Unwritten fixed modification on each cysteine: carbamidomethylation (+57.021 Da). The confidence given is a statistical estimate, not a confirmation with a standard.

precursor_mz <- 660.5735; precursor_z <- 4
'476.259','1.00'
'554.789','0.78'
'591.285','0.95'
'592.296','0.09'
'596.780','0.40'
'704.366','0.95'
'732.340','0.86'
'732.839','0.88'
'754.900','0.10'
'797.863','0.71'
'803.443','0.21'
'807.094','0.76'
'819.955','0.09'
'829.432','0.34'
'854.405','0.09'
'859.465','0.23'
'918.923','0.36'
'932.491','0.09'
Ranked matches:
1) TGREMGHLAQNGPGGMLEVLDGFPR (90%)
Modifications: none; Molecular formula: C112H179N35O35S2; Mass error: -3.6 ppm; Bond coverage: 7 of 24; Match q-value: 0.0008; Species: Pseudomonas putida; Measured neutral mass: 2638.265 Da
Peak annotations: 476.259 (y4) | 591.285 (y5) | 704.366 (y6) | 803.443 (y7) | 932.491 (y8) | 732.340 (b15²⁺) | 797.863 (b16²⁺) | 854.405 (b17²⁺) | 918.923 (b18²⁺) | 732.839 (b15²⁺+i)

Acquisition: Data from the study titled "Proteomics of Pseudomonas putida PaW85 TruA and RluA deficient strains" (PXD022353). Derived from Pseudomonas putida KT2440. Sample details: strain: PaW85 (KT2440 isogenic); material: whole cells; genotype: rluA deletion; medium: M9 glucose + casamino acids; time: mid-log phase. The proteins had been digested by trypsin. Which instrument? LTQ Orbitrap XL.